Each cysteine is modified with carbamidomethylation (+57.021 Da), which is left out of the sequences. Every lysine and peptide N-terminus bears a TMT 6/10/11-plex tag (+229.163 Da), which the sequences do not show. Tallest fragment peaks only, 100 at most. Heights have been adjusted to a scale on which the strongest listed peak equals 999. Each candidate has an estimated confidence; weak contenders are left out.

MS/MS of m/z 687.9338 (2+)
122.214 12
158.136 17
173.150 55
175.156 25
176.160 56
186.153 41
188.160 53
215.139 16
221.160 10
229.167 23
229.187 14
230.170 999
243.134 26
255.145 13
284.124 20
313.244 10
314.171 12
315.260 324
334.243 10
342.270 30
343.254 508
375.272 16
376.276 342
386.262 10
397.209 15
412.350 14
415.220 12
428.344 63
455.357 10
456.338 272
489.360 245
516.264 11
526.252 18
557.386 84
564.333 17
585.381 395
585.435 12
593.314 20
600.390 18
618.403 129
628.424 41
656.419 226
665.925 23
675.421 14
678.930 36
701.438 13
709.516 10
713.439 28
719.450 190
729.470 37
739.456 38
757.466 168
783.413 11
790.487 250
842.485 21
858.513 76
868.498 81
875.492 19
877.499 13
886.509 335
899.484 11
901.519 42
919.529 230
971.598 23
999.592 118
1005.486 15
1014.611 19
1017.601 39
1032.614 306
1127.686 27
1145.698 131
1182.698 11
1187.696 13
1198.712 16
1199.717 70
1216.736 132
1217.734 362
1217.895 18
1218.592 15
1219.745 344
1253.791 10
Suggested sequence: LLEATELK 0.99
Mass error: -0.4 ppm
Matched intensity: 75%
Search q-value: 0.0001
Protein match: Spectrin alpha chain, non-erythrocytic 1 (SPTAN1, Q13813)
Fragment ions: 215.14: int LE-CO | 230.17: cleaved tag | 243.13: int LE | 314.17: int LEA | 315.26: a1 | 343.25: b1 | 376.28: y1 | 415.22: int LEAT | 428.34: a2 | 456.34: b2 | 489.36: y2 | 557.39: a3 | 585.38: b3 | 600.39: y3-H2O | 618.40: y3 | 628.42: a4 | 656.42: b4 | 678.93: p-H2O++ | 701.44: y4-H2O | 719.45: y4 | 729.47: a5 | 739.46: b5-H2O | 757.47: b5 | 790.49: y5 | 858.51: a6 | 868.50: b6-H2O | 886.51: b6 | 901.52: y6-H2O | 919.53: y6 | 971.60: a7 | 999.59: b7 | 1014.61: y7-H2O | 1032.61: y7

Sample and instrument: Species sampled: Homo sapiens. The sample: material: secretome (cell culture supernatant). Digestion of the proteins employed trypsin. Spectra were acquired on Q Exactive.